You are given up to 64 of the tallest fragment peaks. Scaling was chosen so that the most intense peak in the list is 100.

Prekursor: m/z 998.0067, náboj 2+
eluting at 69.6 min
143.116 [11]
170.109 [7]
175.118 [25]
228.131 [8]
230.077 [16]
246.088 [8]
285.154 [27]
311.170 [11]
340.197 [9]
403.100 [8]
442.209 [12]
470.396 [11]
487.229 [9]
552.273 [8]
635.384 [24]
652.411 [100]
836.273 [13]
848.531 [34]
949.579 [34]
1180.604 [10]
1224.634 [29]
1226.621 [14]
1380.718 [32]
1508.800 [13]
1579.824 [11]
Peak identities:
| m/z | ion |
|---|---|
| 175.118 | y1 |
| 652.411 | y6 |
| 848.531 | y8 |
| 949.579 | y9 |
| 1224.634 | y11 |
| 1380.718 | y13 |
| 1579.824 | y15 |
| 285.154 | b3 |
| 487.229 | b5 |
| 635.384 | y6-17 |
| 143.116 | a2 |
| 228.131 | int LN |
| 246.088 | int NM |
Top candidate: GLNMAQGVC(cam)DTPVPPAVIR (prob. 0.99)
Formula: C85H143N25O26S2
Precursor mass error: -4.5 ppm
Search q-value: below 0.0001
Observed mass: 1993.999 Da

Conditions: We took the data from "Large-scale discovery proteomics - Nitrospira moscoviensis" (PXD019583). Sample source (organism): Nitrospira moscoviensis. The peptides come from proteins digested with trypsin. Spectra were acquired on Q Exactive.